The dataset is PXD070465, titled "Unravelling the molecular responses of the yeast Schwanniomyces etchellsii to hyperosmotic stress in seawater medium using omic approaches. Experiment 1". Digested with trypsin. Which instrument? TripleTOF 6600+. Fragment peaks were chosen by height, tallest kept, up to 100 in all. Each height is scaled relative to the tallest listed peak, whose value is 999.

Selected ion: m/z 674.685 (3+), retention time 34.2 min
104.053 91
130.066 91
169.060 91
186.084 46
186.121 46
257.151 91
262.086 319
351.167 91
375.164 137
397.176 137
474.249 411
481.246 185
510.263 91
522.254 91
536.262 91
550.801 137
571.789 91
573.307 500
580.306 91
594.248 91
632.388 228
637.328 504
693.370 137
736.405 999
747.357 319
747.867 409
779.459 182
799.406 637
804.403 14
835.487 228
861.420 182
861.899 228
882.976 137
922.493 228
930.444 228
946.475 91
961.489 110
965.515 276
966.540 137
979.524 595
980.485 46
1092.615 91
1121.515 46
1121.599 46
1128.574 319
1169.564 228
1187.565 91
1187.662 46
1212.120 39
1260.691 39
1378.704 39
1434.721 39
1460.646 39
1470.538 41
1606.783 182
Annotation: 104.053 immonium M, 262.086 b2, 375.164 b3, 481.246 y4, 573.307 b5, 580.306 y5, 637.328 y6, 736.405 y7, 799.406 b7, 922.493 y9, 930.444 b8, 979.524 y10, 1092.615 y11, 1169.564 b11-H2O, 1187.565 b11
Best hit: NM(ox)IVVPEMIGSVVGVYNGK (prob. 99%)
Modifications: oxidation on M2 | Calculated monoisotopic mass: 2021.0326 Da | Share of listed intensity explained: 49% | Order taken from the database: N1-M2, P6-E7, Y16-K19